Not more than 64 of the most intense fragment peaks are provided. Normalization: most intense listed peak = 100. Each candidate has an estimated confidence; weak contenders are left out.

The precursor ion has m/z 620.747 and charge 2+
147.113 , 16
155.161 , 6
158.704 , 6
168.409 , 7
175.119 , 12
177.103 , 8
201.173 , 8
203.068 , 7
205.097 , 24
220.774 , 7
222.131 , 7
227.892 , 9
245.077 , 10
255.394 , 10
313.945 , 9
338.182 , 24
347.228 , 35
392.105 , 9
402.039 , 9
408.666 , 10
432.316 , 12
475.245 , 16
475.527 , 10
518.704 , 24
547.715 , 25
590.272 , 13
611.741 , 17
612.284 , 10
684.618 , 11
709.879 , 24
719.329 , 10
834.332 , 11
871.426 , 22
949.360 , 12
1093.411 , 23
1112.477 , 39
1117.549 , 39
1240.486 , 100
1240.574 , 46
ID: FGSDEDDHYR [confident]
PTMs: none; Intensity explained: 42%; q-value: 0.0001; Precursor neutral mass: 1239.479 Da; Order taken from the database: E5-D6
Assignments:
y1 175.119
a2 177.103
b2 205.097
y2 338.182
y6-H2O^2+ 408.666
y3 475.245
y8^2+ 518.704
y4 590.272
prec-H2O^2+ 611.741
y6 834.332
y7 949.360
y9 1093.411
prec 1240.486

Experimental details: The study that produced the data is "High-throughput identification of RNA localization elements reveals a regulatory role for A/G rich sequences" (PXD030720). Taxonomy: Mus musculus. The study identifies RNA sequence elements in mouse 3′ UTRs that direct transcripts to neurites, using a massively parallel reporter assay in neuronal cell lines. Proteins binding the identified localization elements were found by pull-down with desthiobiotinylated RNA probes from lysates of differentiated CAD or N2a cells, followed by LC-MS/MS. Experimental condition: material: RNA pull-down eluate from differentiated neuronal cell lysate; extract: desthiobiotinylated RNA affinity purification. Enzymatic digestion was performed using trypsin. Data acquired on Q Exactive HF. Multiply charged fragments may be listed at their singly charged m/z, since the data were charge-deconvoluted.